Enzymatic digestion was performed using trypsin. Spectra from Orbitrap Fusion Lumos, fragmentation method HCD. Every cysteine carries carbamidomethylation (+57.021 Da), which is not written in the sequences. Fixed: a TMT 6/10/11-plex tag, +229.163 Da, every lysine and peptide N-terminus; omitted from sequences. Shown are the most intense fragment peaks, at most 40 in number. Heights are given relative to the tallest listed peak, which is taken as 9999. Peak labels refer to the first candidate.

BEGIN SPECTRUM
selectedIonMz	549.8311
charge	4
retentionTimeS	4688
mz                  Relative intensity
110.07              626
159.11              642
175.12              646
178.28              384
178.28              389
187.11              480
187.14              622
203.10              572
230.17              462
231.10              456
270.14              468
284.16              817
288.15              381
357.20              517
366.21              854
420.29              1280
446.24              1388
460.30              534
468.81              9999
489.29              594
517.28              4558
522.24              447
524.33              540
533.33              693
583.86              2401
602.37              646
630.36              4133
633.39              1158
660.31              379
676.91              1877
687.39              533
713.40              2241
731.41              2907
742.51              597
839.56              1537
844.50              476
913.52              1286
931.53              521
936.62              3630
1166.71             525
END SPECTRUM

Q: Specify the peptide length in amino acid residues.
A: 16 residues long.

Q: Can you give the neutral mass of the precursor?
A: From (m/z − 1.00728) × 4 we get 2195.295 Da.

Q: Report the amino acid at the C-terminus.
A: R (arginine).

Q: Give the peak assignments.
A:
175.12: y1
742.51: y4
839.56: y5
420.29: y5^2+
936.62: y6
468.81: y6^2+
533.33: y7^2+
1166.71: y8
583.86: y8^2+
633.39: y9^2+
676.91: y10^2+
446.24: b2
517.28: b3
630.36: b4
731.41: b5
844.50: b6
931.53: b7
460.30: y6-NH3^2+
524.33: y7-H2O^2+
713.40: b5-H2O
913.52: b7-H2O
489.29: a3
602.37: a4
159.11: internal SV-CO
187.11: internal SV
203.10: internal TE-CO
231.10: internal TE
270.14: internal SVT-H2O
288.15: internal SVT
230.17: tag ion

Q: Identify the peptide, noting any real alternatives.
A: SEAITLSVTEPPPKIR
How sure: 99%

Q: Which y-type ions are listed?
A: y1, y4, y5, y6, y7, y8, y9 and y10.

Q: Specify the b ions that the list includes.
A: b2, b3, b4, b5, b6 and b7.

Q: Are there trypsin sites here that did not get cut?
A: 1: after K14.